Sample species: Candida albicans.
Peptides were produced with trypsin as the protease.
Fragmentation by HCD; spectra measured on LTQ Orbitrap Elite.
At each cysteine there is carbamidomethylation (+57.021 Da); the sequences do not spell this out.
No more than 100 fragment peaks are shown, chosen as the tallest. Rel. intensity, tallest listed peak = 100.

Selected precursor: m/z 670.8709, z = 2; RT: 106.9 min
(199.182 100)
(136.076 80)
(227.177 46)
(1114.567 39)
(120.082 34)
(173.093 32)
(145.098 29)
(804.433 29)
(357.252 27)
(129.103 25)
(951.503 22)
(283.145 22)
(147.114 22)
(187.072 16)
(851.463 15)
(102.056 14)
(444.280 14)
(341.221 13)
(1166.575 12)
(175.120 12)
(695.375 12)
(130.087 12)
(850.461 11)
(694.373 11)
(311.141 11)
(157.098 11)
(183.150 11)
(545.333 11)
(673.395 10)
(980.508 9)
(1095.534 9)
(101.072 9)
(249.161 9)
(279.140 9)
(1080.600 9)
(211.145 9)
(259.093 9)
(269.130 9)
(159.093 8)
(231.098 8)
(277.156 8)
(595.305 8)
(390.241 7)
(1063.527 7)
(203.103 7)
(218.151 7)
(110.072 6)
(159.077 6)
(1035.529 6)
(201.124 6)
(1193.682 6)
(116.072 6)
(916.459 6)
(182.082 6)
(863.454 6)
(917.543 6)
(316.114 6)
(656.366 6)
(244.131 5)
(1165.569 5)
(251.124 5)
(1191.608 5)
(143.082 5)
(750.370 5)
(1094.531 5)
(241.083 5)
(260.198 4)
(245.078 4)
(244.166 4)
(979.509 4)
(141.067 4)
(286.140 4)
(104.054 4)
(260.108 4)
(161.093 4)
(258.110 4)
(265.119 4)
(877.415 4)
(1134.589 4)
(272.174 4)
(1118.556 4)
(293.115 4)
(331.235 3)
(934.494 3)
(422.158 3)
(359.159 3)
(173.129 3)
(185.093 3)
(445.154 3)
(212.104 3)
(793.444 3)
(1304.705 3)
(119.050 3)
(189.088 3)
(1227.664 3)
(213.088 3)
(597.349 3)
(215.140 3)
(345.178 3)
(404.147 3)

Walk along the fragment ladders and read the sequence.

Precursor: m/z 670.8709; charge: 2+; neutral mass: 1339.727 Da.

y ladder as read from the C-terminus, with water plus a proton (19.018) as the base:
y1 147.114: +128.096 = K
y2 260.198: +113.084 = L/I
y3 357.252: +97.054 = P
y4 444.280: +87.028 = S
y5 545.333: +101.053 = T
y6 673.395: +128.062 = Q
y7 804.433: +131.038 = M
y8 951.503: +147.070 = F
y9 1114.567: +163.064 = Y
The last y ion falls 226.17 short of MH+, which corresponds to maybe L/I + L/I

b ions: N-terminus first, starting mass one proton (1.007):
b2 227.177: +226.170 = maybe L/I + L/I
b3 390.241: +163.064 = Y

Together the steps give [226.170 Da]YFMQTSPLK, with each open stretch written as its mass. Leu and Ile weigh the same, so both are written L.

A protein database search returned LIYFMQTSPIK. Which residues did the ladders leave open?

226.170: LI, 226.168 by calculation
Total: 1339.721 Da calculated, 1339.727 Da from the precursor.

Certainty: 99%
Marked peaks: 147.114 y1 +K; 260.198 y2 +I; 357.252 y3 +P; 444.280 y4 +S; 545.333 y5 +T; 673.395 y6 +Q; 804.433 y7 +M; 951.503 y8 +F; 1114.567 y9 +Y; 227.177 b2 +LI; 390.241 b3 +Y; 129.103 y1-18; 130.087 y1-17; 656.366 y6-17; 1063.527 b9-18; 199.182 a2; 157.098 internal SP-28; 161.093 internal TS-28; 183.150 internal PI-28; 185.093 internal SP; 189.088 internal TS; 211.145 internal PI; 249.161 internal IY-28; 260.108 internal MQ; 277.156 internal IY; 283.145 internal YF-28; 286.140 internal TSP; 311.141 internal YF; 101.072 imm. Q; 104.054 imm. M; 120.082 imm. F; 136.076 imm. Y
Further peaks fit a co-eluting peptide: TAADEGVVSFWR (2+, m/z 669.33): 173.093 b2; 175.120 y1; 244.131 b3; 359.159 b4; 595.305 y4; 694.373 y5; 793.444 y6; 850.461 y7; 979.509 y8; 1094.531 y9; 1165.569 y10